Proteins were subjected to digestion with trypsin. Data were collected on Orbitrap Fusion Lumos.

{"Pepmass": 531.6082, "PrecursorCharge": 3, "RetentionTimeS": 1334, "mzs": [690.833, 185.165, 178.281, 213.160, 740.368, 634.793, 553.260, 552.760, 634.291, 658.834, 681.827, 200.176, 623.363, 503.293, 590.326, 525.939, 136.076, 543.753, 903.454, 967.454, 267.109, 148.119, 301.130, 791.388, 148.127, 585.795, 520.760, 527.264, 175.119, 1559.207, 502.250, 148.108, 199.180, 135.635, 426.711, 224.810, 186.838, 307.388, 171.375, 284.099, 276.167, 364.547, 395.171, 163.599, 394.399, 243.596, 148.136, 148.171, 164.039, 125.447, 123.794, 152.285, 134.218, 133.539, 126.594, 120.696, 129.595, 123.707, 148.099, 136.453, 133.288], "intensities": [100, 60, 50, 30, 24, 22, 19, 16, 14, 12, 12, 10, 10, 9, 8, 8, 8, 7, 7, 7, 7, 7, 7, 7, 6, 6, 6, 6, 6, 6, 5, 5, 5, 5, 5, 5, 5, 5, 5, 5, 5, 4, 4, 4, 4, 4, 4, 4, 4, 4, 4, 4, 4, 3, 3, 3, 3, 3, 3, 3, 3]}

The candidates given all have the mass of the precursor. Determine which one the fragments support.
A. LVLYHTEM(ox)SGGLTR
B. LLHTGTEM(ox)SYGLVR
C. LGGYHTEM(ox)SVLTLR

The answer is A, LVLYHTEM(ox)SGGLTR.

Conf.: near certain, 99%
Matched peaks: {"y1": 175.119, "y2": 276.167, "y5": 503.293, "y6": 590.326, "y9": 967.454, "y10²⁺": 552.760, "y11²⁺": 634.291, "y12²⁺": 690.833, "y13²⁺": 740.368, "b2": 213.160, "b8²⁺": 502.250, "y9-CH4SO": 903.454, "y10-CH4SO²⁺": 520.760, "y10-H2O²⁺": 543.753, "y12-CH4SO²⁺": 658.834, "y12-H2O²⁺": 681.827, "a2": 185.165, "int(YH)": 301.130, "imm(Y)": 136.076, "y10²⁺ 13C": 553.260}